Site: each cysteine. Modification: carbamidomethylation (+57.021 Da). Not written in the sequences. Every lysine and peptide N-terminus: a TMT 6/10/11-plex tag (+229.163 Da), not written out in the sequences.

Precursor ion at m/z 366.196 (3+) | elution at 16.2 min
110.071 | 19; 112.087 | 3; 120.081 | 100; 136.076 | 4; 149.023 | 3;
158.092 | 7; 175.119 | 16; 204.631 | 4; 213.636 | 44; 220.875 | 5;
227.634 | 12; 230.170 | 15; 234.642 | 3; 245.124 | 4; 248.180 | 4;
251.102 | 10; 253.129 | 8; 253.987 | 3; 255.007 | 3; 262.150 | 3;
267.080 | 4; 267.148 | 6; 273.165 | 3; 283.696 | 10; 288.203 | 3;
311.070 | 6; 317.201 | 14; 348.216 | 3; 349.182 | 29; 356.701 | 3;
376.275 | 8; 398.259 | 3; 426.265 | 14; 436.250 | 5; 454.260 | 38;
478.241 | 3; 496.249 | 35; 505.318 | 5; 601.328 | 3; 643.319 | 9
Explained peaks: 175.119: y1 | 262.150: y2 | 349.182: y3 | 496.249: y4 | 643.319: y5 | 317.201: b1 | 454.260: b2 | 227.634: b2++ | 601.328: b3 | 158.092: y1-NH3 | 245.124: y2-NH3 | 478.241: y4-H2O | 436.250: b2-H2O | 426.265: a2 | 110.071: immonium H | 112.087: immonium R-NH3 | 120.081: immonium F | 230.170: whole tag
Likeliest peptide: SHFFSSR, firm
Modifications: only the fixed ones
Molecular formula: C47[13C]4H74N13[15N]O13
Monoisotopic mass: 1095.5664 Da
Share of listed intensity explained: 69%
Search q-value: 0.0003
Organism: Oceanidesulfovibrio marinus
Observed mass: 1095.566 Da
Order taken from the database: none

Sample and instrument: Sample from Oceanidesulfovibrio marinus. The sample: run type: fraction series; strain: CS1; material: cells. The protein sample was treated with trypsin for digestion. The peptide ions were fragmented by HCD; the mass spectrometer was Q Exactive Plus.